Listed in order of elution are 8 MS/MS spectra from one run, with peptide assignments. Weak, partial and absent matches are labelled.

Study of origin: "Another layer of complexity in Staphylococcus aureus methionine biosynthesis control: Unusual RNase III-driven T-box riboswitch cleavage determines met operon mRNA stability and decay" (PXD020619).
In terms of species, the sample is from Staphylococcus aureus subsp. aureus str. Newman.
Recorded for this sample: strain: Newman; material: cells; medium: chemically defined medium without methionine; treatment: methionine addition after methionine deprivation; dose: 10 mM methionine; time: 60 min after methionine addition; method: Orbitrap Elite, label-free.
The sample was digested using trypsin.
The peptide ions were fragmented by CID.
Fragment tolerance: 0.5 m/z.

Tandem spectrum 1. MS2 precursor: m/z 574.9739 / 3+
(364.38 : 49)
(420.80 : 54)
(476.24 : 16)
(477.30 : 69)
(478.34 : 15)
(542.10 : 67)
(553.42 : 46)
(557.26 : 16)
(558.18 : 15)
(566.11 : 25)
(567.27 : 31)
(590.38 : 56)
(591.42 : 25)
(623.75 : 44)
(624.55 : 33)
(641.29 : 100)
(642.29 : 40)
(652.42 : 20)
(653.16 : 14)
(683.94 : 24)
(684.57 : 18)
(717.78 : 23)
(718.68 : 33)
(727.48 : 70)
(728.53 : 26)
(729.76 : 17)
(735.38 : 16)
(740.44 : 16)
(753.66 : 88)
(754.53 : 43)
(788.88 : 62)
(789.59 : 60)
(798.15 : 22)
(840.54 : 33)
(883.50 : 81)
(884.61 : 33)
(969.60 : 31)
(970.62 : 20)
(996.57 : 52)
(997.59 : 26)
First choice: unidentified

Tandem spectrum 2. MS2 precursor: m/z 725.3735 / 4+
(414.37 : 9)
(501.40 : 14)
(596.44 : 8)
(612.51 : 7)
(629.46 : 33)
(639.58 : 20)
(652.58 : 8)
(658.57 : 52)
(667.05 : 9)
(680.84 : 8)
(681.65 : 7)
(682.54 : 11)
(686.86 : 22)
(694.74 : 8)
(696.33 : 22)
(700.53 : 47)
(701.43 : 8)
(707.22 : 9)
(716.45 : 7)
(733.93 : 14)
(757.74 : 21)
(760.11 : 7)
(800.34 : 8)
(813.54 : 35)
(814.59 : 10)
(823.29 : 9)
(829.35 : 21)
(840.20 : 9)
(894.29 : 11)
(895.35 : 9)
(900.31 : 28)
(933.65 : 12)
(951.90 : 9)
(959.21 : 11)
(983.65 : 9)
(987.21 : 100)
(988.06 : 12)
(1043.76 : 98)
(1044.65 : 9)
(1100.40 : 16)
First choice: SPFGGGVHTPELH(cam)ADNLEGILAQSPGLK
Assignment confidence: outside chance, 15%
Also possible: (cam)-SPFGGGVHTPELHADNLEGILAQSPGLK [outside chance, 5%]; SPFGGGVH(cam)TPELHADNLEGILAQSPGLK [outside chance, 5%]; SPFGGGVHTPELHAD(cam)NLEGILAQSPGLK [outside chance, 5%]
The site of the modification is ambiguous.
Peak assignments (first sequence):
(414.37 : 9) [y4+]
(501.40 : 14) [y5+]
(596.44 : 8) [b17+++]
(612.51 : 7) [y6-NH3+]
(629.46 : 33) [y6+]
(639.58 : 20) [b18+++]
(652.58 : 8) [unassigned]
(658.57 : 52) [b19+++]
(667.05 : 9) [unassigned]
(680.84 : 8) [unassigned]
(681.65 : 7) [unassigned]
(682.54 : 11) [y7-H2O+]
(686.86 : 22) [unassigned]
(694.74 : 8) [unassigned]
(696.33 : 22) [b20+++]
(700.53 : 47) [y7+]
(701.43 : 8) [y7+ iso1]
(707.22 : 9) [unassigned]
(716.45 : 7) [unassigned]
(733.93 : 14) [b21+++]
(757.74 : 21) [b22+++]
(760.11 : 7) [unassigned]
(800.34 : 8) [b23+++]
(813.54 : 35) [y8+]
(814.59 : 10) [y8+ iso1]
(823.29 : 9) [unassigned]
(829.35 : 21) [unassigned]
(840.20 : 9) [unassigned]
(894.29 : 11) [b17++]
(895.35 : 9) [unassigned]
(900.31 : 28) [unassigned]
(933.65 : 12) [unassigned]
(951.90 : 9) [unassigned]
(959.21 : 11) [unassigned]
(983.65 : 9) [y10+]
(987.21 : 100) [b19++]
(988.06 : 12) [unassigned]
(1043.76 : 98) [b20++]
(1044.65 : 9) [unassigned]
(1100.40 : 16) [b21++]

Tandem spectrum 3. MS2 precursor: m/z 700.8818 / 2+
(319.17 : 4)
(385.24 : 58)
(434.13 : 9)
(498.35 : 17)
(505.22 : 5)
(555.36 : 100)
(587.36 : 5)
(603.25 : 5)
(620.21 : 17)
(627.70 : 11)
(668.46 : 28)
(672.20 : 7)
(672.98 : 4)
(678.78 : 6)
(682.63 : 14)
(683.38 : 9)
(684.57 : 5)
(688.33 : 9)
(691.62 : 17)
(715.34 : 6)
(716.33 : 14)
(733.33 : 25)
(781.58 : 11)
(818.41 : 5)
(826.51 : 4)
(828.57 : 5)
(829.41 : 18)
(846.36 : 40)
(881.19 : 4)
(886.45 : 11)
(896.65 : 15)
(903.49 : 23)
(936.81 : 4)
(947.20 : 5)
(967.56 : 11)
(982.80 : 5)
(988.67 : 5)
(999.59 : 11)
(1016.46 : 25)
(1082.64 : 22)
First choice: (cam)-FNDADLIGLPLR
Assignment confidence: uncertain, 60%
Also possible: -
Peak assignments:
(319.17 : 4) [b2+]
(385.24 : 58) [y3+]
(434.13 : 9) [b3+]
(498.35 : 17) [y4+]
(505.22 : 5) [b4+]
(555.36 : 100) [y5+]
(587.36 : 5) [unassigned]
(603.25 : 5) [b5-NH3+]
(620.21 : 17) [b5+]
(627.70 : 11) [unassigned]
(668.46 : 28) [y6+]
(672.20 : 7) [unassigned]
(672.98 : 4) [unassigned]
(678.78 : 6) [unassigned]
(682.63 : 14) [unassigned]
(683.38 : 9) [unassigned]
(684.57 : 5) [unassigned]
(688.33 : 9) [unassigned]
(691.62 : 17) [unassigned]
(715.34 : 6) [b6-H2O+]
(716.33 : 14) [b6-NH3+]
(733.33 : 25) [b6+]
(781.58 : 11) [y7+]
(818.41 : 5) [a7+]
(826.51 : 4) [unassigned]
(828.57 : 5) [unassigned]
(829.41 : 18) [b7-NH3+]
(846.36 : 40) [b7+]
(881.19 : 4) [unassigned]
(886.45 : 11) [b8-NH3+]
(896.65 : 15) [y8+]
(903.49 : 23) [b8+]
(936.81 : 4) [unassigned]
(947.20 : 5) [unassigned]
(967.56 : 11) [y9+]
(982.80 : 5) [unassigned]
(988.67 : 5) [unassigned]
(999.59 : 11) [unassigned]
(1016.46 : 25) [b9+]
(1082.64 : 22) [y10+]

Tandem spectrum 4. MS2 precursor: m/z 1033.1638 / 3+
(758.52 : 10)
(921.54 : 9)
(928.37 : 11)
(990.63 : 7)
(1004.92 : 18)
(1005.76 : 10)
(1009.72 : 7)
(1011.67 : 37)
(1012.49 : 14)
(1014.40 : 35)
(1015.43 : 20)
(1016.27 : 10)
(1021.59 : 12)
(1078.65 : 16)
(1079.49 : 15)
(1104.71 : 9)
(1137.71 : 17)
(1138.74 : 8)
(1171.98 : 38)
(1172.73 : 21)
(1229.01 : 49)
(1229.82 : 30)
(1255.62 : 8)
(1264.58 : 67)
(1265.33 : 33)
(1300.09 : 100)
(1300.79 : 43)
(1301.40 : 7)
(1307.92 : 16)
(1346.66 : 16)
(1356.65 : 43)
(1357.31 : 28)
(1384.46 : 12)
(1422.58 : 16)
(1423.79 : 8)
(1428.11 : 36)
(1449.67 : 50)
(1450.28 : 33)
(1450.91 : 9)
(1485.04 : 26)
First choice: AQGEIAANWEGQ(deam)AFSRFEEQFQQLSPK
Assignment confidence: outside chance, 15%
Also possible: AQGEIAAN(deam)WEGQAFSRFEEQFQQLSPK [outside chance, 5%]; AQGEIAANWEGQAFSRFEEQFQ(deam)QLSPK [outside chance, 5%]; AQGEIAANWEGQAFSRFEEQ(deam)FQQLSPK [outside chance, 5%]
The site of the modification is ambiguous.
Peak assignments (first sequence):
(758.52 : 10) [unassigned]
(921.54 : 9) [y15++]
(928.37 : 11) [unassigned]
(990.63 : 7) [unassigned]
(1004.92 : 18) [unassigned]
(1005.76 : 10) [unassigned]
(1009.72 : 7) [y26+++]
(1011.67 : 37) [unassigned]
(1012.49 : 14) [unassigned]
(1014.40 : 35) [y17++]
(1015.43 : 20) [unassigned]
(1016.27 : 10) [unassigned]
(1021.59 : 12) [unassigned]
(1078.65 : 16) [unassigned]
(1079.49 : 15) [unassigned]
(1104.71 : 9) [y9+]
(1137.71 : 17) [unassigned]
(1138.74 : 8) [unassigned]
(1171.98 : 38) [y19++]
(1172.73 : 21) [unassigned]
(1229.01 : 49) [y20++]
(1229.82 : 30) [unassigned]
(1255.62 : 8) [y21-H2O++]
(1264.58 : 67) [y21++]
(1265.33 : 33) [unassigned]
(1300.09 : 100) [y22++]
(1300.79 : 43) [unassigned]
(1301.40 : 7) [unassigned]
(1307.92 : 16) [unassigned]
(1346.66 : 16) [unassigned]
(1356.65 : 43) [y23++]
(1357.31 : 28) [unassigned]
(1384.46 : 12) [b24++]
(1422.58 : 16) [unassigned]
(1423.79 : 8) [unassigned]
(1428.11 : 36) [b25++]
(1449.67 : 50) [y25++]
(1450.28 : 33) [unassigned]
(1450.91 : 9) [unassigned]
(1485.04 : 26) [unassigned]

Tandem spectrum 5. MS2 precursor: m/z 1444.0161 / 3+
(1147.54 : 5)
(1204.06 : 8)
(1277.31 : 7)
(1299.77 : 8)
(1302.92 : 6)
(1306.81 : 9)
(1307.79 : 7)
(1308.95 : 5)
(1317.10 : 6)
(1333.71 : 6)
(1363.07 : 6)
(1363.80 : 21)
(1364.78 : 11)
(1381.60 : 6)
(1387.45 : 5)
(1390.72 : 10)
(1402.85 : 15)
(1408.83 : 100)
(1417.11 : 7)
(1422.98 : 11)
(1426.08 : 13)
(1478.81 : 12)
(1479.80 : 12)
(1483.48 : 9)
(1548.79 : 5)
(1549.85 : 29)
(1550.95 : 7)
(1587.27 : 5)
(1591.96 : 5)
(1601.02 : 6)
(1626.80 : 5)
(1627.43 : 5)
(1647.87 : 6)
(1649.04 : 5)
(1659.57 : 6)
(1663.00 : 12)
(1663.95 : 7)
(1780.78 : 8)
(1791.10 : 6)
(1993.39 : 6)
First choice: SNSGTC(cam)YNQRPIVAVGDVVEYNEILADGPSM(ox)ELGEMALGR via the M+2 peak
Assignment confidence: outside chance, 30%
Also possible: SNSGTC(cam)YNQRPIVAVGDVVEYNEILADGPSMELGEM(ox)ALGR via the M+2 peak [outside chance, 25%]
The site of the modification is ambiguous.
Peak assignments (first sequence):
(1147.54 : 5) [unassigned]
(1204.06 : 8) [unassigned]
(1277.31 : 7) [b23++]
(1299.77 : 8) [unassigned]
(1302.92 : 6) [unassigned]
(1306.81 : 9) [y12+]
(1307.79 : 7) [y12+ iso1]
(1308.95 : 5) [unassigned]
(1317.10 : 6) [unassigned]
(1333.71 : 6) [b24++]
(1363.07 : 6) [unassigned]
(1363.80 : 21) [y13+]
(1364.78 : 11) [y13+ iso1]
(1381.60 : 6) [unassigned]
(1387.45 : 5) [unassigned]
(1390.72 : 10) [unassigned]
(1402.85 : 15) [unassigned]
(1408.83 : 100) [unassigned]
(1417.11 : 7) [unassigned]
(1422.98 : 11) [unassigned]
(1426.08 : 13) [b26++ or y27++]
(1478.81 : 12) [y14+]
(1479.80 : 12) [y14+ iso1]
(1483.48 : 9) [b27++]
(1548.79 : 5) [b14+]
(1549.85 : 29) [y15+]
(1550.95 : 7) [y15+ iso1]
(1587.27 : 5) [unassigned]
(1591.96 : 5) [unassigned]
(1601.02 : 6) [unassigned]
(1626.80 : 5) [unassigned]
(1627.43 : 5) [unassigned]
(1647.87 : 6) [b15+]
(1649.04 : 5) [b15+ iso1]
(1659.57 : 6) [unassigned]
(1663.00 : 12) [y16+]
(1663.95 : 7) [y16+ iso1]
(1780.78 : 8) [unassigned]
(1791.10 : 6) [unassigned]
(1993.39 : 6) [unassigned]

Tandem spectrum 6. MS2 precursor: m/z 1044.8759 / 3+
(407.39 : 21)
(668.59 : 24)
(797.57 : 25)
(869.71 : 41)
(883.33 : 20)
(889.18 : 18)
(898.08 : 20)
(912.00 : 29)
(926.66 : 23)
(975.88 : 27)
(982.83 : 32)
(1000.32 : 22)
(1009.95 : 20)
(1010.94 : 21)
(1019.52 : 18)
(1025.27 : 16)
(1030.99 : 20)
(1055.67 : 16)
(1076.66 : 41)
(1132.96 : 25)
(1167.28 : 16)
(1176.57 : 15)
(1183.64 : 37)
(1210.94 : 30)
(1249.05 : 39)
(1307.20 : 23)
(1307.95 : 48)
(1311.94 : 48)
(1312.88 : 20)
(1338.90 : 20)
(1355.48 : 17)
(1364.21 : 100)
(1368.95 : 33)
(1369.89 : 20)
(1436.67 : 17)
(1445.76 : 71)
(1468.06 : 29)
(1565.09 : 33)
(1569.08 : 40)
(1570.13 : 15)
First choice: (cam)-VRELLEEEQQGPVTEQDIISYVLYPK
Assignment confidence: uncertain, 60%
Also possible: -
Peak assignments:
(407.39 : 21) [y3+]
(668.59 : 24) [b5+]
(797.57 : 25) [b6+]
(869.71 : 41) [y7+]
(883.33 : 20) [y15++]
(889.18 : 18) [b15-H2O++]
(898.08 : 20) [b15++]
(912.00 : 29) [unassigned]
(926.66 : 23) [b7+]
(975.88 : 27) [y17++]
(982.83 : 32) [y8+]
(1000.32 : 22) [unassigned]
(1009.95 : 20) [unassigned]
(1010.94 : 21) [b17-H2O++]
(1019.52 : 18) [unassigned]
(1025.27 : 16) [unassigned]
(1030.99 : 20) [y18-H2O++]
(1055.67 : 16) [b8+]
(1076.66 : 41) [unassigned]
(1132.96 : 25) [b19++]
(1167.28 : 16) [b20-H2O++]
(1176.57 : 15) [b20++]
(1183.64 : 37) [unassigned]
(1210.94 : 30) [y10+]
(1249.05 : 39) [b21-H2O++]
(1307.20 : 23) [unassigned]
(1307.95 : 48) [unassigned]
(1311.94 : 48) [b10+]
(1312.88 : 20) [b10+ iso1]
(1338.90 : 20) [y11+]
(1355.48 : 17) [unassigned]
(1364.21 : 100) [unassigned]
(1368.95 : 33) [b11+]
(1369.89 : 20) [b11+ iso1]
(1436.67 : 17) [b24-H2O++]
(1445.76 : 71) [unassigned]
(1468.06 : 29) [y12+]
(1565.09 : 33) [b13+]
(1569.08 : 40) [y13+]
(1570.13 : 15) [y13+ iso1]

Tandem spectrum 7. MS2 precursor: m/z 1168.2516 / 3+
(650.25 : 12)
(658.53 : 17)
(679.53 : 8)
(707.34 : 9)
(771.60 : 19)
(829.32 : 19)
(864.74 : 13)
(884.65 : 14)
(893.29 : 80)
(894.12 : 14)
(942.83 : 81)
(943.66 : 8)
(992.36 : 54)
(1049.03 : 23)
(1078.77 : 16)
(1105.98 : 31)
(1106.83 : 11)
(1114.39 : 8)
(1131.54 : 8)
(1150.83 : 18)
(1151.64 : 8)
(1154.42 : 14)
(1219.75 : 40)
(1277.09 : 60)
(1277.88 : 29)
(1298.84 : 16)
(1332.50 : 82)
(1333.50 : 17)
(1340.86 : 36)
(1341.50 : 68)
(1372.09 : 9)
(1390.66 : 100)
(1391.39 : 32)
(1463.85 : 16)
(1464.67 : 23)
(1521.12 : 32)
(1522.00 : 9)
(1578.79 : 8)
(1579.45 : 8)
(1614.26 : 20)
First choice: IYADNFVQDLNNLVVGANEDGYH(cam)LINVNVGR
Assignment confidence: favoured, 70%
Also possible: -
Peak assignments:
(650.25 : 12) [y11++]
(658.53 : 17) [y6+]
(679.53 : 8) [unassigned]
(707.34 : 9) [b6-NH3+ or y12++]
(771.60 : 19) [y7+]
(829.32 : 19) [y14++]
(864.74 : 13) [y15++]
(884.65 : 14) [y8+]
(893.29 : 80) [y16++]
(894.12 : 14) [unassigned]
(942.83 : 81) [y17++]
(943.66 : 8) [unassigned]
(992.36 : 54) [y18++]
(1049.03 : 23) [y19++]
(1078.77 : 16) [y9+]
(1105.98 : 31) [y20++]
(1106.83 : 11) [unassigned]
(1114.39 : 8) [unassigned]
(1131.54 : 8) [b21++]
(1150.83 : 18) [unassigned]
(1151.64 : 8) [unassigned]
(1154.42 : 14) [unassigned]
(1219.75 : 40) [unassigned]
(1277.09 : 60) [y23++]
(1277.88 : 29) [unassigned]
(1298.84 : 16) [y11+]
(1332.50 : 82) [unassigned]
(1333.50 : 17) [unassigned]
(1340.86 : 36) [y24++]
(1341.50 : 68) [unassigned]
(1372.09 : 9) [unassigned]
(1390.66 : 100) [y25++]
(1391.39 : 32) [unassigned]
(1463.85 : 16) [y26++]
(1464.67 : 23) [unassigned]
(1521.12 : 32) [y27++]
(1522.00 : 9) [unassigned]
(1578.79 : 8) [unassigned]
(1579.45 : 8) [unassigned]
(1614.26 : 20) [y29++]

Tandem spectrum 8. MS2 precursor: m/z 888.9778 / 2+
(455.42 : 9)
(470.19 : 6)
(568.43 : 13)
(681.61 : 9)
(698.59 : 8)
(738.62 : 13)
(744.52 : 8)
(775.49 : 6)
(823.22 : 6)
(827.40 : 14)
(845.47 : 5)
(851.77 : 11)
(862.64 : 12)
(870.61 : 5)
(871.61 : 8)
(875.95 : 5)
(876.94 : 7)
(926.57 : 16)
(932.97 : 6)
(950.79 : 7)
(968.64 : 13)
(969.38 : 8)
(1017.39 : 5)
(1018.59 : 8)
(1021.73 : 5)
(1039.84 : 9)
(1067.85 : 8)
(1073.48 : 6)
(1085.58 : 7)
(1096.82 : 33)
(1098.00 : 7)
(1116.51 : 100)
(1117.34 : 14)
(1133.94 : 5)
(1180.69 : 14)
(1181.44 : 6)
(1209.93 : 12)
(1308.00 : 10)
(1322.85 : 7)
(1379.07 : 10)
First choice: (cam)-AVQVIIGIVEDIAENH
Assignment confidence: favoured, 70%
Also possible: -
Peak assignments:
(455.42 : 9) [b4+]
(470.19 : 6) [y4+]
(568.43 : 13) [b5+]
(681.61 : 9) [b6+]
(698.59 : 8) [y6+]
(738.62 : 13) [b7+]
(744.52 : 8) [unassigned]
(775.49 : 6) [unassigned]
(823.22 : 6) [unassigned]
(827.40 : 14) [y7+]
(845.47 : 5) [unassigned]
(851.77 : 11) [b8+]
(862.64 : 12) [unassigned]
(870.61 : 5) [unassigned]
(871.61 : 8) [unassigned]
(875.95 : 5) [unassigned]
(876.94 : 7) [unassigned]
(926.57 : 16) [y8+]
(932.97 : 6) [b9-H2O+]
(950.79 : 7) [b9+]
(968.64 : 13) [unassigned]
(969.38 : 8) [unassigned]
(1017.39 : 5) [unassigned]
(1018.59 : 8) [unassigned]
(1021.73 : 5) [y9-H2O+]
(1039.84 : 9) [y9+]
(1067.85 : 8) [unassigned]
(1073.48 : 6) [unassigned]
(1085.58 : 7) [unassigned]
(1096.82 : 33) [y10+]
(1098.00 : 7) [y10+ iso1]
(1116.51 : 100) [unassigned]
(1117.34 : 14) [unassigned]
(1133.94 : 5) [unassigned]
(1180.69 : 14) [unassigned]
(1181.44 : 6) [unassigned]
(1209.93 : 12) [y11+]
(1308.00 : 10) [b12+]
(1322.85 : 7) [y12+]
(1379.07 : 10) [b13+]